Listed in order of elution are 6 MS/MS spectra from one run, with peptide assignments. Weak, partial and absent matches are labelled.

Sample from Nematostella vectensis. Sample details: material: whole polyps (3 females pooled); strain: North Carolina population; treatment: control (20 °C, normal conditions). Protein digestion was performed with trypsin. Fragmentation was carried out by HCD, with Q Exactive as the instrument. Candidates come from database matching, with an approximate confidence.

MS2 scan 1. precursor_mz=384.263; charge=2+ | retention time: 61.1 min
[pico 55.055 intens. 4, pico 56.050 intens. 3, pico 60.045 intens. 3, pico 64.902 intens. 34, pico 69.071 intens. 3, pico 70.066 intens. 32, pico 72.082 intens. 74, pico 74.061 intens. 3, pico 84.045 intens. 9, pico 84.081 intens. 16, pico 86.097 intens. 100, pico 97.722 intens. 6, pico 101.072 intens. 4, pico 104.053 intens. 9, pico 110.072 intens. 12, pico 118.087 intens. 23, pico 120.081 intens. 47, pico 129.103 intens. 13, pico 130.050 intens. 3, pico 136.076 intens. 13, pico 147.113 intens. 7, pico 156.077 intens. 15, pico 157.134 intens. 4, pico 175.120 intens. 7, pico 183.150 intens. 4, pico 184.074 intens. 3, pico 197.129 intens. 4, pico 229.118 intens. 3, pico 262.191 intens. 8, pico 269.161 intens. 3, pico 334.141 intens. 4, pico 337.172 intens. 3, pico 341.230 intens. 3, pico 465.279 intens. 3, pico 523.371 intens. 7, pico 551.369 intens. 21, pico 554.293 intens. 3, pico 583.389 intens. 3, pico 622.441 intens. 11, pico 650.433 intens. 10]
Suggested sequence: AIRPIVV
ID confidence: less likely
Fragment annotation:
[pico 55.055 intens. 4 = ?, pico 56.050 intens. 3 = ?, pico 60.045 intens. 3 = ?, pico 64.902 intens. 34 = ?, pico 69.071 intens. 3 = ?, pico 70.066 intens. 32 = P immonium, pico 72.082 intens. 74 = V immonium, pico 74.061 intens. 3 = ?, pico 84.045 intens. 9 = ?, pico 84.081 intens. 16 = ?, pico 86.097 intens. 100 = L/I immonium, pico 97.722 intens. 6 = ?, pico 101.072 intens. 4 = ?, pico 104.053 intens. 9 = ?, pico 110.072 intens. 12 = ?, pico 118.087 intens. 23 = y1, pico 120.081 intens. 47 = ?, pico 129.103 intens. 13 = ?, pico 130.050 intens. 3 = ?, pico 136.076 intens. 13 = ?, pico 147.113 intens. 7 = ?, pico 156.077 intens. 15 = ?, pico 157.134 intens. 4 = a2, pico 175.120 intens. 7 = ?, pico 183.150 intens. 4 = ?, pico 184.074 intens. 3 = ?, pico 197.129 intens. 4 = ?, pico 229.118 intens. 3 = ?, pico 262.191 intens. 8 = ?, pico 269.161 intens. 3 = ?, pico 334.141 intens. 4 = ?, pico 337.172 intens. 3 = ?, pico 341.230 intens. 3 = b3, pico 465.279 intens. 3 = ?, pico 523.371 intens. 7 = a5, pico 551.369 intens. 21 = b5, pico 554.293 intens. 3 = ?, pico 583.389 intens. 3 = y5, pico 622.441 intens. 11 = a6, pico 650.433 intens. 10 = b6]

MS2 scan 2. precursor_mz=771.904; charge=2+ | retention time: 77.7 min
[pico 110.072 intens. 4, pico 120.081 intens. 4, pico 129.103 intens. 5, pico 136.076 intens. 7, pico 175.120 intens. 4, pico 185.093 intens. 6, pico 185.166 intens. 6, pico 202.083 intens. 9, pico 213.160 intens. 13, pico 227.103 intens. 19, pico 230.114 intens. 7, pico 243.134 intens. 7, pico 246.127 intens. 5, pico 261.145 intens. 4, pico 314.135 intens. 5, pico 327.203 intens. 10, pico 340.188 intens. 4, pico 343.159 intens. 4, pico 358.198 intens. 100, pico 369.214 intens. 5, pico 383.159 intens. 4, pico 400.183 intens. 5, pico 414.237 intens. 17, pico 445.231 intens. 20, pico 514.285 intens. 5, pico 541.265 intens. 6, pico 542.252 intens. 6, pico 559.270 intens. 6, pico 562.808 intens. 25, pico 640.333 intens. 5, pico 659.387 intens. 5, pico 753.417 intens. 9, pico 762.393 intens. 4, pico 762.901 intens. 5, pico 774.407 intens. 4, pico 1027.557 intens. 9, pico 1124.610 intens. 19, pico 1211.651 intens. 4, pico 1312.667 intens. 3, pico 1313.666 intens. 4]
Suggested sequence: QTTSPPGVDSIGNLR at M+1
ID confidence: almost certain
Chemical formula: C64H108N20O24 | Matched intensity: 26%
Fragment annotation:
[pico 110.072 intens. 4 = ?, pico 120.081 intens. 4 = ?, pico 129.103 intens. 5 = ?, pico 136.076 intens. 7 = ?, pico 175.120 intens. 4 = y1, pico 185.093 intens. 6 = ?, pico 185.166 intens. 6 = ?, pico 202.083 intens. 9 = ?, pico 213.160 intens. 13 = ?, pico 227.103 intens. 19 = ?, pico 230.114 intens. 7 = b2, pico 243.134 intens. 7 = ?, pico 246.127 intens. 5 = ?, pico 261.145 intens. 4 = ?, pico 314.135 intens. 5 = b3-NH3, pico 327.203 intens. 10 = ?, pico 340.188 intens. 4 = ?, pico 343.159 intens. 4 = ?, pico 358.198 intens. 100 = ?, pico 369.214 intens. 5 = ?, pico 383.159 intens. 4 = ?, pico 400.183 intens. 5 = b4-H2O, pico 414.237 intens. 17 = ?, pico 445.231 intens. 20 = ?, pico 514.285 intens. 5 = y10++, pico 541.265 intens. 6 = ?, pico 542.252 intens. 6 = ?, pico 559.270 intens. 6 = ?, pico 562.808 intens. 25 = y11++, pico 640.333 intens. 5 = ?, pico 659.387 intens. 5 = y6, pico 753.417 intens. 9 = ?, pico 762.393 intens. 4 = parent-H2O++, pico 762.901 intens. 5 = parent-H2O++ isotope, pico 774.407 intens. 4 = y7, pico 1027.557 intens. 9 = y10, pico 1124.610 intens. 19 = y11, pico 1211.651 intens. 4 = y12, pico 1312.667 intens. 3 = ?, pico 1313.666 intens. 4 = ?]

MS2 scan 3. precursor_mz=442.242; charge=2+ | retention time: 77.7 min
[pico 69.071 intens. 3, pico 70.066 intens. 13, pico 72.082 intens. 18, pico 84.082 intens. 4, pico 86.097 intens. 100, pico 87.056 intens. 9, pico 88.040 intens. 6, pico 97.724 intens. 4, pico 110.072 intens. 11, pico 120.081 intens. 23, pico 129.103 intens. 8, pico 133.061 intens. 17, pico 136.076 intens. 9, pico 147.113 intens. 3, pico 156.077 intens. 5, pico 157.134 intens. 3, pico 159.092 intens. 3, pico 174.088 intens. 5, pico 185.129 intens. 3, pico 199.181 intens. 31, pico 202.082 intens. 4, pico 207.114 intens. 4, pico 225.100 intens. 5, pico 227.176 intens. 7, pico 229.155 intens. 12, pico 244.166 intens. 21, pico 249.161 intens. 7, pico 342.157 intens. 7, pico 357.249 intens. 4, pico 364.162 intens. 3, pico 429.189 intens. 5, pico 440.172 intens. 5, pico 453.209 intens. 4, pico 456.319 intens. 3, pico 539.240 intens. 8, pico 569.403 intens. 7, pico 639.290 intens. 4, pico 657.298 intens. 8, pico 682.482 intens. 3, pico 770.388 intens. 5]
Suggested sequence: IIEVSHW
ID confidence: about even
Fragment annotation:
[pico 69.071 intens. 3 = ?, pico 70.066 intens. 13 = ?, pico 72.082 intens. 18 = V immonium, pico 84.082 intens. 4 = ?, pico 86.097 intens. 100 = L/I immonium, pico 87.056 intens. 9 = ?, pico 88.040 intens. 6 = ?, pico 97.724 intens. 4 = ?, pico 110.072 intens. 11 = H immonium, pico 120.081 intens. 23 = ?, pico 129.103 intens. 8 = ?, pico 133.061 intens. 17 = ?, pico 136.076 intens. 9 = ?, pico 147.113 intens. 3 = ?, pico 156.077 intens. 5 = ?, pico 157.134 intens. 3 = ?, pico 159.092 intens. 3 = W immonium, pico 174.088 intens. 5 = ?, pico 185.129 intens. 3 = ?, pico 199.181 intens. 31 = a2, pico 202.082 intens. 4 = ?, pico 207.114 intens. 4 = ?, pico 225.100 intens. 5 = int. SH, pico 227.176 intens. 7 = b2, pico 229.155 intens. 12 = ?, pico 244.166 intens. 21 = ?, pico 249.161 intens. 7 = ?, pico 342.157 intens. 7 = y2, pico 357.249 intens. 4 = ?, pico 364.162 intens. 3 = ?, pico 429.189 intens. 5 = y3, pico 440.172 intens. 5 = ?, pico 453.209 intens. 4 = int. EVSH, pico 456.319 intens. 3 = ?, pico 539.240 intens. 8 = ?, pico 569.403 intens. 7 = ?, pico 639.290 intens. 4 = y5-H2O, pico 657.298 intens. 8 = y5, pico 682.482 intens. 3 = ?, pico 770.388 intens. 5 = y6]

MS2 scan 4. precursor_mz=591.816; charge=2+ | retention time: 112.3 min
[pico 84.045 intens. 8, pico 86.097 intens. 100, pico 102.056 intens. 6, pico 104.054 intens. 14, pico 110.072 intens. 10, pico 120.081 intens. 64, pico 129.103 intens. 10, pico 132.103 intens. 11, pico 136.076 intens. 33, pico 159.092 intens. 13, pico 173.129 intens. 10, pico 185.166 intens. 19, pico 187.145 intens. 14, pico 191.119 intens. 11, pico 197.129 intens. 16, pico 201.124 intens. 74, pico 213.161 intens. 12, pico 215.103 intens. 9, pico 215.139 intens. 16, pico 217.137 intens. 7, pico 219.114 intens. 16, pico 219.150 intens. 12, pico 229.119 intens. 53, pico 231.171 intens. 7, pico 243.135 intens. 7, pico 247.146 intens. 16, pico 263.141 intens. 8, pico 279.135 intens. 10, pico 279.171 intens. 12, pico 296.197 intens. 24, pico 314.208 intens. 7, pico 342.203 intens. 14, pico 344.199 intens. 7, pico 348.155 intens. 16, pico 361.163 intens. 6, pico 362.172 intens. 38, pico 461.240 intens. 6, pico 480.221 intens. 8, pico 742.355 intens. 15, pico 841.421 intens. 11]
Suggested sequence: DILVDVQHPF
ID confidence: about even
Fragment annotation:
[pico 84.045 intens. 8 = Q-NH3 immonium, pico 86.097 intens. 100 = L/I immonium, pico 102.056 intens. 6 = ?, pico 104.054 intens. 14 = ?, pico 110.072 intens. 10 = H immonium, pico 120.081 intens. 64 = F immonium, pico 129.103 intens. 10 = ?, pico 132.103 intens. 11 = ?, pico 136.076 intens. 33 = ?, pico 159.092 intens. 13 = ?, pico 173.129 intens. 10 = ?, pico 185.166 intens. 19 = int. LV-CO, pico 187.145 intens. 14 = ?, pico 191.119 intens. 11 = ?, pico 197.129 intens. 16 = ?, pico 201.124 intens. 74 = a2, pico 213.161 intens. 12 = int. LV, pico 215.103 intens. 9 = int. VD, pico 215.139 intens. 16 = ?, pico 217.137 intens. 7 = ?, pico 219.114 intens. 16 = ?, pico 219.150 intens. 12 = ?, pico 229.119 intens. 53 = b2, pico 231.171 intens. 7 = ?, pico 243.135 intens. 7 = ?, pico 247.146 intens. 16 = ?, pico 263.141 intens. 8 = y2, pico 279.135 intens. 10 = ?, pico 279.171 intens. 12 = ?, pico 296.197 intens. 24 = ?, pico 314.208 intens. 7 = a3, pico 342.203 intens. 14 = b3, pico 344.199 intens. 7 = ?, pico 348.155 intens. 16 = ?, pico 361.163 intens. 6 = ?, pico 362.172 intens. 38 = ?, pico 461.240 intens. 6 = ?, pico 480.221 intens. 8 = int. DVQH, pico 742.355 intens. 15 = y6, pico 841.421 intens. 11 = y7]

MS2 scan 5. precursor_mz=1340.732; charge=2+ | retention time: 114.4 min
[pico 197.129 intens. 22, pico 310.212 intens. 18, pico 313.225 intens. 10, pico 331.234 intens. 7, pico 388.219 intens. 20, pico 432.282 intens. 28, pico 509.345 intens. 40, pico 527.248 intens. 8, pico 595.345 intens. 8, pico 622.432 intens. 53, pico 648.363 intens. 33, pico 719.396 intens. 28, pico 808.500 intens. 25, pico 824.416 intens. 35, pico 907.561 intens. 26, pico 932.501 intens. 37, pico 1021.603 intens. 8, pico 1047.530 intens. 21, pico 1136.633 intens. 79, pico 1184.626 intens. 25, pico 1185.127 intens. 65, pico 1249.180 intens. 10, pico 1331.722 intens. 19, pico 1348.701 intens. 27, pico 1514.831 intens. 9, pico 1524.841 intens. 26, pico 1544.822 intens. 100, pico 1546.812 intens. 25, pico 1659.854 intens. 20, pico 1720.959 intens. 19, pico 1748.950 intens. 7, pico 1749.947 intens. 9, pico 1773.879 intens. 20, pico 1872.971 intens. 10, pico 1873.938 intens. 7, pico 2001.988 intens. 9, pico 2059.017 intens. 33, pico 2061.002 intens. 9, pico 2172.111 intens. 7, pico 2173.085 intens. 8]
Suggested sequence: LAKPVIGEVNDPVSTIDNVASETLAK
ID confidence: almost certain
Chemical formula: C117H198N30O41 | Matched intensity: 84%
Fragment annotation:
[pico 197.129 intens. 22 = int. PV, pico 310.212 intens. 18 = int. PVI, pico 313.225 intens. 10 = b3, pico 331.234 intens. 7 = y3, pico 388.219 intens. 20 = ?, pico 432.282 intens. 28 = y4, pico 509.345 intens. 40 = b5, pico 527.248 intens. 8 = ?, pico 595.345 intens. 8 = int. PVIGEV, pico 622.432 intens. 53 = b6, pico 648.363 intens. 33 = y6, pico 719.396 intens. 28 = y7, pico 808.500 intens. 25 = b8, pico 824.416 intens. 35 = ?, pico 907.561 intens. 26 = b9, pico 932.501 intens. 37 = y9, pico 1021.603 intens. 8 = b10, pico 1047.530 intens. 21 = y10, pico 1136.633 intens. 79 = b11, pico 1184.626 intens. 25 = y23++, pico 1185.127 intens. 65 = y23++ isotope, pico 1249.180 intens. 10 = ?, pico 1331.722 intens. 19 = parent-H2O++, pico 1348.701 intens. 27 = y13, pico 1514.831 intens. 9 = ?, pico 1524.841 intens. 26 = ?, pico 1544.822 intens. 100 = y15, pico 1546.812 intens. 25 = ?, pico 1659.854 intens. 20 = y16, pico 1720.959 intens. 19 = a17, pico 1748.950 intens. 7 = b17, pico 1749.947 intens. 9 = b17 isotope, pico 1773.879 intens. 20 = y17, pico 1872.971 intens. 10 = y18, pico 1873.938 intens. 7 = ?, pico 2001.988 intens. 9 = y19, pico 2059.017 intens. 33 = y20, pico 2061.002 intens. 9 = ?, pico 2172.111 intens. 7 = y21, pico 2173.085 intens. 8 = ?]

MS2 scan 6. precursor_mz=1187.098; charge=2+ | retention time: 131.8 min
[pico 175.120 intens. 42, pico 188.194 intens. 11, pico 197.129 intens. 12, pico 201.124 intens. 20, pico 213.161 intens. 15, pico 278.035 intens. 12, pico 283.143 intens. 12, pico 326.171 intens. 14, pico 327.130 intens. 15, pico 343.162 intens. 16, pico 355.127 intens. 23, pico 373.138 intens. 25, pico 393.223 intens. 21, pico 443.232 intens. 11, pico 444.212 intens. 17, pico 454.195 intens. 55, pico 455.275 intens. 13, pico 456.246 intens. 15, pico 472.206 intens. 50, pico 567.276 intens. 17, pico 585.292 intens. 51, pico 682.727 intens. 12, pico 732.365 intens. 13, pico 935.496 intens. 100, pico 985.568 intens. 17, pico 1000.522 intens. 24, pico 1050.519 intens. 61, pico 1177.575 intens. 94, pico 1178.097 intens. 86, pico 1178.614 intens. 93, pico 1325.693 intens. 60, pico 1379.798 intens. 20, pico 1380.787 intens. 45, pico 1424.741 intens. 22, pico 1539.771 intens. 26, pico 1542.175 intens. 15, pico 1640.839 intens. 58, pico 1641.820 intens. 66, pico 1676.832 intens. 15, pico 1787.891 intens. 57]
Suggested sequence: EAGDVLFTDVFKDGTGVVEFAR at M+1
ID confidence: almost certain
Chemical formula: C107H162N26O35 | Matched intensity: 76%
Fragment annotation:
[pico 175.120 intens. 42 = y1, pico 188.194 intens. 11 = ?, pico 197.129 intens. 12 = ?, pico 201.124 intens. 20 = ?, pico 213.161 intens. 15 = int. VL, pico 278.035 intens. 12 = ?, pico 283.143 intens. 12 = ?, pico 326.171 intens. 14 = ?, pico 327.130 intens. 15 = ?, pico 343.162 intens. 16 = int. AGDV, pico 355.127 intens. 23 = b4-H2O, pico 373.138 intens. 25 = b4, pico 393.223 intens. 21 = y3, pico 443.232 intens. 11 = ?, pico 444.212 intens. 17 = a5, pico 454.195 intens. 55 = b5-H2O, pico 455.275 intens. 13 = ?, pico 456.246 intens. 15 = ?, pico 472.206 intens. 50 = b5, pico 567.276 intens. 17 = b6-H2O, pico 585.292 intens. 51 = b6, pico 682.727 intens. 12 = ?, pico 732.365 intens. 13 = b7, pico 935.496 intens. 100 = y9, pico 985.568 intens. 17 = ?, pico 1000.522 intens. 24 = y18++, pico 1050.519 intens. 61 = y10, pico 1177.575 intens. 94 = parent-H2O++, pico 1178.097 intens. 86 = parent-NH3++, pico 1178.614 intens. 93 = y11, pico 1325.693 intens. 60 = y12, pico 1379.798 intens. 20 = ?, pico 1380.787 intens. 45 = ?, pico 1424.741 intens. 22 = y13, pico 1539.771 intens. 26 = y14, pico 1542.175 intens. 15 = ?, pico 1640.839 intens. 58 = y15, pico 1641.820 intens. 66 = ?, pico 1676.832 intens. 15 = ?, pico 1787.891 intens. 57 = y16]